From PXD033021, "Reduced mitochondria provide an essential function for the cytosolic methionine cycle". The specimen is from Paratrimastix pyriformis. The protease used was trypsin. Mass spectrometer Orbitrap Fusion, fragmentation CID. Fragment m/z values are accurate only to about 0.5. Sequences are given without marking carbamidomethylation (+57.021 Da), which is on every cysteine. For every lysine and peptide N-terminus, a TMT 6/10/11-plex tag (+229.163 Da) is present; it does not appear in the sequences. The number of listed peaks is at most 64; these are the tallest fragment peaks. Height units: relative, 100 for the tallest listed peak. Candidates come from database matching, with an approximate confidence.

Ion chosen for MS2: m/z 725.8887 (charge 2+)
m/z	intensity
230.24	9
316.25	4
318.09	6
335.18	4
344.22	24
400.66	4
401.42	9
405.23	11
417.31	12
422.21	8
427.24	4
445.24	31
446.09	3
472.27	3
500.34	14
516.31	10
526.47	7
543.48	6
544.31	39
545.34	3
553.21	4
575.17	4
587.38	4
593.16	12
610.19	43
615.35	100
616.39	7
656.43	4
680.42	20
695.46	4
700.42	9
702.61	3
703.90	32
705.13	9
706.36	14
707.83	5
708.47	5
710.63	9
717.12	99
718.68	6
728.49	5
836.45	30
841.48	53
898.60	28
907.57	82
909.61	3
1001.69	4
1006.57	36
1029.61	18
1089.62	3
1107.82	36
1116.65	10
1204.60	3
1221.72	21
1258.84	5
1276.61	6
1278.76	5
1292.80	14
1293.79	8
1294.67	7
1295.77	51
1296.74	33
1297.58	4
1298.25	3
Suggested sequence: NTVAIIGMSCR
Confidence: 99%
Monoisotopic mass: 1449.7635 Da
Explained intensity: 72%
Species: Paratrimastix pyriformis
Residues the ladder does not order: none
Peak assignments:
316.25  a1
318.09  y2-NH3
335.18  y2
344.22  b1
405.23  y3-NH3
417.31  a2
422.21  y3
427.24  b2-H2O
445.24  b2
446.09  b2 M+1
516.31  a3
526.47  b3-H2O
544.31  b3
545.34  b3 M+1
553.21  y4
587.38  a4
593.16  y5-NH3
610.19  y5
615.35  b4
616.39  b4 M+1
700.42  a5
706.36  y6-NH3
717.12  prec-H2O^2
728.49  b5
836.45  y7
841.48  b6
898.60  b7
907.57  y8
1001.69  a8
1006.57  y9
1029.61  b8
1089.62  y10-H2O
1107.82  y10
1116.65  b9
1276.61  b10